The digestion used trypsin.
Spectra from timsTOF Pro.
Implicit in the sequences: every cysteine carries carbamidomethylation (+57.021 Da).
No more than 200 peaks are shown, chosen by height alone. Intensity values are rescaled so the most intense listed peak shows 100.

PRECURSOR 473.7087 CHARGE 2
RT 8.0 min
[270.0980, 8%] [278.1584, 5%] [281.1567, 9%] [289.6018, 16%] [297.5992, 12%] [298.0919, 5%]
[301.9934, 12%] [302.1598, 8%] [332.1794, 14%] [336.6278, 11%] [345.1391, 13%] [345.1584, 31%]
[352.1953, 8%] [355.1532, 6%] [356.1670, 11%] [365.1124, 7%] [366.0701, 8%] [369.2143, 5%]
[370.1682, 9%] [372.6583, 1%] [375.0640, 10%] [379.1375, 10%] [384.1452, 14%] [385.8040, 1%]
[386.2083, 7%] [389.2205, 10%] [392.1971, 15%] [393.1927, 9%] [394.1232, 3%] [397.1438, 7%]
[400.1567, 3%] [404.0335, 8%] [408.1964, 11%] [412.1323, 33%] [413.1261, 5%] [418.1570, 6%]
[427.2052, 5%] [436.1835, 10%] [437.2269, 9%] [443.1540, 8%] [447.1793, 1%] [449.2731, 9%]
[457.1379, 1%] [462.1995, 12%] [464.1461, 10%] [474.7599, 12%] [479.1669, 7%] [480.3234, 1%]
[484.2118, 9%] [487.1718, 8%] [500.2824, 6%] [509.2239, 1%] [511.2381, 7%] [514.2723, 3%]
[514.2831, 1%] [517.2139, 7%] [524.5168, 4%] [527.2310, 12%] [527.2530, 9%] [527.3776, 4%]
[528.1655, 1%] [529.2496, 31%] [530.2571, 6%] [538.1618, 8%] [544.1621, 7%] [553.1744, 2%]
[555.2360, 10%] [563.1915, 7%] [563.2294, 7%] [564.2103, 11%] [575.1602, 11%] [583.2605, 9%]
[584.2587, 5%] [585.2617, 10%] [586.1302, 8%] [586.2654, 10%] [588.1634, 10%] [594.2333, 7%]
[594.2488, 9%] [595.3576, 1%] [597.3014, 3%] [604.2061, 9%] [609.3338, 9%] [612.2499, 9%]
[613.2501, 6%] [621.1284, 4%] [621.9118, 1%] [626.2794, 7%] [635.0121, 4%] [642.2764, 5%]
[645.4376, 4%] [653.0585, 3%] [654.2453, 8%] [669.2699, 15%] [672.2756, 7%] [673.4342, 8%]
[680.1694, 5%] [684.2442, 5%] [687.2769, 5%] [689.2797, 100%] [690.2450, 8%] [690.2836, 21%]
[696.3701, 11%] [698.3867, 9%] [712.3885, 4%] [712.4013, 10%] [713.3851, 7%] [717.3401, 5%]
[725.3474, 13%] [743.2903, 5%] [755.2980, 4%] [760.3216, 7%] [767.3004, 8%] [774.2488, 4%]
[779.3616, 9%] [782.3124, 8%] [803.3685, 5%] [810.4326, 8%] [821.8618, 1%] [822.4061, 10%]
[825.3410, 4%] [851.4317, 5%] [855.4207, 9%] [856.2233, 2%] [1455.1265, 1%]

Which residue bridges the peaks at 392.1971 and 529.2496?
Measured gap 137.0525 versus residue mass 137.0589: a match to histidine (H).

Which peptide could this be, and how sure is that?
GSICHGGMK [secure, 99%]

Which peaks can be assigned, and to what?
ion	m/z
y6-NH3++	336.63
y6++	345.14
y4	392.20
b4-H2O	400.16
a5	527.23
y5	529.25
y5 13C	530.26
b5	555.24
a6	584.26
b6-H2O	594.25
b6	612.25
b6 13C	613.25
b7	669.27
y6	689.28
y6 13C	690.28